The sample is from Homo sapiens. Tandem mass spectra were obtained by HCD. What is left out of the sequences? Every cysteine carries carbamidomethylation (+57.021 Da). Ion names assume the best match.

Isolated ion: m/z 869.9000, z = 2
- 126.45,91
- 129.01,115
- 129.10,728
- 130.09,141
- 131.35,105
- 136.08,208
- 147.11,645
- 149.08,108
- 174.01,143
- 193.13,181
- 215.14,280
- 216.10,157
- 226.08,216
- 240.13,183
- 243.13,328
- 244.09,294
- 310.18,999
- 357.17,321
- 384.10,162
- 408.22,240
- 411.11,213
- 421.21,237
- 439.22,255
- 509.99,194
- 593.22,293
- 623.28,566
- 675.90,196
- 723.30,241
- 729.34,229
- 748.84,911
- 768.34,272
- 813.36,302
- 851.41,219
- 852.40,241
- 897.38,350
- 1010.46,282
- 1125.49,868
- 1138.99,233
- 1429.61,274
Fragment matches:
| m/z | ion |
|---|---|
| 129.10 | y(1)-H2O |
| 130.09 | y(1)-NH3 |
| 136.08 | immonium Y |
| 147.11 | y(1) |
| 215.14 | a(2) |
| 216.10 | int EN-CO |
| 226.08 | int EN-H2O |
| 243.13 | b(2) |
| 244.09 | int EN |
| 310.18 | y(2) |
| 357.17 | b(3) |
| 421.21 | y(3)-H2O |
| 439.22 | y(3) |
| 729.34 | b(6) |
| 748.84 | y(12)++ |
| 768.34 | y(6) |
| 813.36 | y(13)++ |
| 897.38 | y(7) |
| 1010.46 | y(8) |
| 1125.49 | y(9) |
| 1429.61 | b(12) |
Best match: LENEKDLEEAEEYK (firm)
Mods: none | Formula: C74H115N17O31 | Theoretical neutral mass: 1737.7945 Da | Cleavages seen: 10 of 13 | Source protein: Tubulin-specific chaperone A (TBCA, O75347) | Location: 82-95 | Protein's organism: Homo sapiens | Neutral mass: 1737.785 Da